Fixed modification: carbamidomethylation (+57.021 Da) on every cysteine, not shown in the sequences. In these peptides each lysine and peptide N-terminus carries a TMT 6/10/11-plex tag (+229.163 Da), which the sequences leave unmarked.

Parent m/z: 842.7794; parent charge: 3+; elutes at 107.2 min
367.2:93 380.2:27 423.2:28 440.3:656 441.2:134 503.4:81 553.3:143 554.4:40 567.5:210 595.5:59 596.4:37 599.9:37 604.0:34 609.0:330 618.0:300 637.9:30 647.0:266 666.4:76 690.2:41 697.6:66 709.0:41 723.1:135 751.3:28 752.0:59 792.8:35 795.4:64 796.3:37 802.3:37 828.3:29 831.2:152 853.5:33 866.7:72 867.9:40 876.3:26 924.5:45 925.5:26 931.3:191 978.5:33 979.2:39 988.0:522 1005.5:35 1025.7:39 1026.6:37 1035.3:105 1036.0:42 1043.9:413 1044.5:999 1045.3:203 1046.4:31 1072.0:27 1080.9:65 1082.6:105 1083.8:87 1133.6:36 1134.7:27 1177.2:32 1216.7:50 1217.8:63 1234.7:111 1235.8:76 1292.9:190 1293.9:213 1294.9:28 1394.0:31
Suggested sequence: HPPEWEQTPLGTEEILPPAR
Estimated probability: 0.99
Other possibilities: none found
PTMs: only the fixed ones
Theoretical neutral mass: 2525.3117 Da
Precursor mass error: +1.8 ppm
Bond coverage: 11 of 19
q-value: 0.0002
Protein match: Uncharacterized protein (PAPYR_652, A0ABQ8UVQ0)
Protein positions: 303-322
Organism: Paratrimastix pyriformis
Measured neutral mass: 2525.316 Da
Fragment annotation: 440.3 is y4, 553.3 is y5, 795.4 is y7, 924.5 is y8, 1025.7 is y9, 1082.6 is y10, 1292.9 is y12, 647.0 is y12²⁺, 697.6 is y13²⁺, 367.2 is b1, 1005.5 is b6, 503.4 is b6²⁺, 1133.6 is b7, 567.5 is b7²⁺, 1234.7 is b8, 618.0 is b8²⁺, 723.1 is b10²⁺, 751.3 is b11²⁺, 866.7 is b13²⁺, 931.3 is b14²⁺, 988.0 is b15²⁺, 1043.9 is b16²⁺, 423.2 is y4-NH3, 637.9 is y12-H2O²⁺, 609.0 is b8-H2O²⁺, 1035.3 is b16-H2O²⁺ or b16-NH3²⁺, 441.2 is y4+i, 554.4 is y5+i, 796.3 is y7+i, 925.5 is y8+i, 1083.8 is y10+i, 1134.7 is b7+i, 1235.8 is b8+i

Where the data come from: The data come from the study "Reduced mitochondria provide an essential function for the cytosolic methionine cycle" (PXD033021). This sample is of Paratrimastix pyriformis origin. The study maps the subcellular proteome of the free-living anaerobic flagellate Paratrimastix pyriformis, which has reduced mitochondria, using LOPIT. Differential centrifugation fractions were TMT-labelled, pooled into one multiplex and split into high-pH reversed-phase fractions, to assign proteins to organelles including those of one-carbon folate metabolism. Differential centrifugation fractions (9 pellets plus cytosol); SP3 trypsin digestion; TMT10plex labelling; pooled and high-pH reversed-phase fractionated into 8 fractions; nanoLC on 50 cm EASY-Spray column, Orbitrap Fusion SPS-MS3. Experimental condition: material: cells; tmt channels: differential centrifugation subcellular fractions (LOPIT). Cleavage enzyme: trypsin. Instrument: Orbitrap Fusion; fragmentation: CID. Fragments were measured at unit resolution, so match them within 0.5 m/z.